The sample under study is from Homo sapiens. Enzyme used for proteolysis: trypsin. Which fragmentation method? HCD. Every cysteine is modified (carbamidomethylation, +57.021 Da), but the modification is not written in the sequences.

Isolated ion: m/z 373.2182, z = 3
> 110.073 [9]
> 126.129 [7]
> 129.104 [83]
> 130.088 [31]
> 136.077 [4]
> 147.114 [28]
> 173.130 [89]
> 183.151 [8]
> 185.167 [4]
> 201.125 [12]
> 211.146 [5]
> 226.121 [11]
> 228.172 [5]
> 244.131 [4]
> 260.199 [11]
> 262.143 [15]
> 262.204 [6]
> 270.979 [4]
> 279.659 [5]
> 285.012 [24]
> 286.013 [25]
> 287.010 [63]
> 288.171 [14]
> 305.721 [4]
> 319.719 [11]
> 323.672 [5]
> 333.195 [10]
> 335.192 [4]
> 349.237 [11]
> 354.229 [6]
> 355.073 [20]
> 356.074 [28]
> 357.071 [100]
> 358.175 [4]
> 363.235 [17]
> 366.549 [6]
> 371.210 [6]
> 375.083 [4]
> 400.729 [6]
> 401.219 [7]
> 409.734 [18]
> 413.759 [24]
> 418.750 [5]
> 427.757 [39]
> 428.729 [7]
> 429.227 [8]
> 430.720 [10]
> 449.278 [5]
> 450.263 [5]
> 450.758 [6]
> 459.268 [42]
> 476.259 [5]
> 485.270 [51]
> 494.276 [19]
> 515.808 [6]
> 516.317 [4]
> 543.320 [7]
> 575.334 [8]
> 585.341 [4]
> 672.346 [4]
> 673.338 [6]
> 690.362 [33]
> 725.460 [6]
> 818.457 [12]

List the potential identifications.
SLVKDNKWK, 0.99

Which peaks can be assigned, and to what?
129.104 y1-18, 130.088 y1-17, 147.114 y1, 173.130 a2, 201.125 b2, 279.659 y4-17^2, 288.171 y4^2, 333.195 y2, 358.175 int KDN, 400.729 y6-18^2, 401.219 y6-17^2, 409.734 y6^2, 429.227 int NKW, 450.263 y7-18^2, 450.758 y7-17^2, 459.268 y7^2, 515.808 y8^2, 543.320 b5, 575.334 y4, 672.346 y5-18, 673.338 y5-17, 690.362 y5, 818.457 y6

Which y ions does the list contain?
y1, y2, y4, y5, y6, y7 and y8.

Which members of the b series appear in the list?
b2 and b5.

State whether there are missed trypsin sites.
2 left uncut: after K4 and K7.

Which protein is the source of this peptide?
Carbohydrate sulfotransferase 9 (CHST9, Q7L1S5), residues 161 to 169.